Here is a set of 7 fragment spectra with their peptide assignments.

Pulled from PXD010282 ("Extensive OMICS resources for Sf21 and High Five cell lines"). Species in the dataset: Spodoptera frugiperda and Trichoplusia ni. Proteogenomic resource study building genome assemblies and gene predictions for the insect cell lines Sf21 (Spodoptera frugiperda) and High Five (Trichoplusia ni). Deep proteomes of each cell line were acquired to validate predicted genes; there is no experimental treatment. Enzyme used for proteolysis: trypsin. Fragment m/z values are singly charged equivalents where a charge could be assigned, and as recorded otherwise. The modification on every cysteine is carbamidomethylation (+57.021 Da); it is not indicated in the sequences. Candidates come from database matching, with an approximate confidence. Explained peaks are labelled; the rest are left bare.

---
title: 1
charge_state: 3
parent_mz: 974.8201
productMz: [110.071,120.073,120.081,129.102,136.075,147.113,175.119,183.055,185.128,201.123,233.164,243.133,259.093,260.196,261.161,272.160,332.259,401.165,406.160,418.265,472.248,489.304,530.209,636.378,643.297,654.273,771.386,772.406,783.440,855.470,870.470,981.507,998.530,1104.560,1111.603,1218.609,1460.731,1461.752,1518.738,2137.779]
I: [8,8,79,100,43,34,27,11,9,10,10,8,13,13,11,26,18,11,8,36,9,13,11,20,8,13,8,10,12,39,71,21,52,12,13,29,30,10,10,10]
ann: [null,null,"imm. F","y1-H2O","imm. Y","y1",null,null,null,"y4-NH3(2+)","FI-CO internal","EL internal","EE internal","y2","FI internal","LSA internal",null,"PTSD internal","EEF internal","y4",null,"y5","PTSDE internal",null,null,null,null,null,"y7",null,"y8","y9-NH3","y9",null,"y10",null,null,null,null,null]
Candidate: YKPTSDELSANSIEEFIQSFFAGTLK
Reliability: 90%
Could also be: none found
Modifications: none
Molecular formula: C133H200N30O44
Bonds covered: 8 of 25
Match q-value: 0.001
Residues whose order the peaks leave open: Y1-F16, G23-T24

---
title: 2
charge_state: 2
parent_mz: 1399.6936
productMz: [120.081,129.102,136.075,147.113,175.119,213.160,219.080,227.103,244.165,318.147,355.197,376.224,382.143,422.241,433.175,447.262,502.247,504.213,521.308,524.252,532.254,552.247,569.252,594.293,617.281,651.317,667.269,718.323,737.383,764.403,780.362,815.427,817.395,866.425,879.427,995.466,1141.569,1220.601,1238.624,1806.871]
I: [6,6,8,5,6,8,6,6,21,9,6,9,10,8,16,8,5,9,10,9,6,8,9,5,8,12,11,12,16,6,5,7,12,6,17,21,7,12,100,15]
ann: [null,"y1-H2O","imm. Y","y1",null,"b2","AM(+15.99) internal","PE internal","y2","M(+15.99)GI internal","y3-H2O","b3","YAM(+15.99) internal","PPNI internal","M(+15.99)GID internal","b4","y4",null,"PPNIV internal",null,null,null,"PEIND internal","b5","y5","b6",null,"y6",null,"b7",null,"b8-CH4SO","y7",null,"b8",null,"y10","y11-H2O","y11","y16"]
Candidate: VIYAM(+15.99)GIDLPEINDPPNIVTDEEPK
Reliability: 99%
Could also be: none found
Modifications: oxidation on M5
Molecular formula: C124H196N28O43S
Bonds covered: 16 of 24
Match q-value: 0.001
Residues whose order the peaks leave open: V1-I2, P10-D14, P16-I18

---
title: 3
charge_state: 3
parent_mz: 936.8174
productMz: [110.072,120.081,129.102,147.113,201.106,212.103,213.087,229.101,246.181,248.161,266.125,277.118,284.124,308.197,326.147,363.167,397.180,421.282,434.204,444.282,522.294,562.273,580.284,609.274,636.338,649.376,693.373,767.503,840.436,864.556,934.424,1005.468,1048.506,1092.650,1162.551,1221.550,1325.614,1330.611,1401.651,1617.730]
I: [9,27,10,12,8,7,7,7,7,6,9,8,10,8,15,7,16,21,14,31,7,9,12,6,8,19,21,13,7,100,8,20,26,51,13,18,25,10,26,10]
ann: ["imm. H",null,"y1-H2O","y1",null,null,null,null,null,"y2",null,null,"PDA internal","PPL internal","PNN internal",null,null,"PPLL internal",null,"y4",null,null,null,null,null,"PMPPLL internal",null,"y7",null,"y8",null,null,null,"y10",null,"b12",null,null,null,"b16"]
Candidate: SEPDALASHQNAPNNAVPMPPLLPVTK
Reliability: 90%
Could also be: none found
Modifications: none
Molecular formula: C123H198N34O39S
Bonds covered: 8 of 26
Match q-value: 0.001
Residues whose order the peaks leave open: S1-A12, P13-A16, P18-M19, P21-L23, P24-V25

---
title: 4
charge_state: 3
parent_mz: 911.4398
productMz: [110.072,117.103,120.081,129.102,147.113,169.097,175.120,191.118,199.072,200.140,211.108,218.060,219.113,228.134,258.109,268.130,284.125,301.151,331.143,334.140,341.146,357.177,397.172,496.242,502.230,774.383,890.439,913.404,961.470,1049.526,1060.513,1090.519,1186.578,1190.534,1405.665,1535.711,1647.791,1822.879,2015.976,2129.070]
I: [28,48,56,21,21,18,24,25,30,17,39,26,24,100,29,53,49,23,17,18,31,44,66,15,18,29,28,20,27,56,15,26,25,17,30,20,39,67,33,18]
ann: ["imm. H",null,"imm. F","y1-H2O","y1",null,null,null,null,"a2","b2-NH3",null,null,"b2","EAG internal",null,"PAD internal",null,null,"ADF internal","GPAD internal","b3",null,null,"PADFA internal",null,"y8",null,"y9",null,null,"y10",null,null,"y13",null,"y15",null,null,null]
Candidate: VQEAGPADFAVIESEVEAGHYDTVAK
Reliability: 90%
Could also be: none found
Modifications: none
Molecular formula: C120H182N30O43
Bonds covered: 8 of 25
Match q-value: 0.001
Residues whose order the peaks leave open: V1-Q2, A4-V11, I12-E13, S14-V16, G19-A25

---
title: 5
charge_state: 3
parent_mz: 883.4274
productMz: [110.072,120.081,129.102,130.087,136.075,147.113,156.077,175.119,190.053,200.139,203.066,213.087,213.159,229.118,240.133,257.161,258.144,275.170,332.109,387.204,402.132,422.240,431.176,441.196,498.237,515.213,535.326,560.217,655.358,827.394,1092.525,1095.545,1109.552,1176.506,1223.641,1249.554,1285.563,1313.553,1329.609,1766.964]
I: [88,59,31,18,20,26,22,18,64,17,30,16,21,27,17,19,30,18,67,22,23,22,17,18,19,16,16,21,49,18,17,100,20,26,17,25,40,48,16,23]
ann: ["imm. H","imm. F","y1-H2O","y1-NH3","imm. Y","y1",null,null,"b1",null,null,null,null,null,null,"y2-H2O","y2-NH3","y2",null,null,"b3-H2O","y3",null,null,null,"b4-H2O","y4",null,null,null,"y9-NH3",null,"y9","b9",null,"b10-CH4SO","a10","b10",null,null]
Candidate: (+42.01)-M(+15.99)ETLYHQTNHLIQETSELFQK
Reliability: 90%
Could also be: none found
Modifications: acetylation on the N-terminus and oxidation on M1
Molecular formula: C116H178N30O39S
Bonds covered: 8 of 20
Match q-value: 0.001
Residues whose order the peaks leave open: E2-N9, Q13-E17

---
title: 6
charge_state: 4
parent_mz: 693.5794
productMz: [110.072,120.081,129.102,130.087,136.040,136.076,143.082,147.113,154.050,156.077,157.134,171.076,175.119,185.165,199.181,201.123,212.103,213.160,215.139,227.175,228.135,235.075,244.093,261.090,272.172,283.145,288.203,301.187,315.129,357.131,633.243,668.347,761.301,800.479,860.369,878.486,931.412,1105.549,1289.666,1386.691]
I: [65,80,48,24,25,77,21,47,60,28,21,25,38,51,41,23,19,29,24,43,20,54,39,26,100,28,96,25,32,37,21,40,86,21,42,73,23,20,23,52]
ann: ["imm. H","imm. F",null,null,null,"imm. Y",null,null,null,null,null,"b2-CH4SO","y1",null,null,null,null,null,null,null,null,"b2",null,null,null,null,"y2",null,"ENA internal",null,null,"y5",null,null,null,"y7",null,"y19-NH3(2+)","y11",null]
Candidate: SM(+15.99)FYQWLNTHGTPENAPIHQDLR
Reliability: 90%
Could also be: none found
Modifications: oxidation on M2
Molecular formula: C123H179N35O37S
Bonds covered: 6 of 22
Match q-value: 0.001
Residues whose order the peaks leave open: S1-M2, F3-T12, P13-A16, P17-I18, H19-D21

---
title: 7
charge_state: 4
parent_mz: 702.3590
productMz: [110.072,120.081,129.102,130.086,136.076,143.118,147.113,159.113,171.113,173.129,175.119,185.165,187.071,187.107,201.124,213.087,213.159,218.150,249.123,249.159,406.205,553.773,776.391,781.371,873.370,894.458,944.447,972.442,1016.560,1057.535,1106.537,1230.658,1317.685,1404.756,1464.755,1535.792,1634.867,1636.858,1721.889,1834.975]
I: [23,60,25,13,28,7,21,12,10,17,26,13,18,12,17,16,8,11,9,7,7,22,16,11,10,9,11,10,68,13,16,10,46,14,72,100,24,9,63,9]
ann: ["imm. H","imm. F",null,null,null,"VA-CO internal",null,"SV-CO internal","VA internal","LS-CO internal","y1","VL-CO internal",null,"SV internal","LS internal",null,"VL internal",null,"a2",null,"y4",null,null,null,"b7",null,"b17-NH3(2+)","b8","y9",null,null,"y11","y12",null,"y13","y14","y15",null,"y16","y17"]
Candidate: FEDHTKDVLSVAFSVDNRQIVSGSR
Reliability: 90%
Could also be: none found
Modifications: none
Molecular formula: C121H192N36O41
Bonds covered: 11 of 24
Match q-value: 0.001
Residues whose order the peaks leave open: F1-D7, V15-D16, N17-V21, S22-S24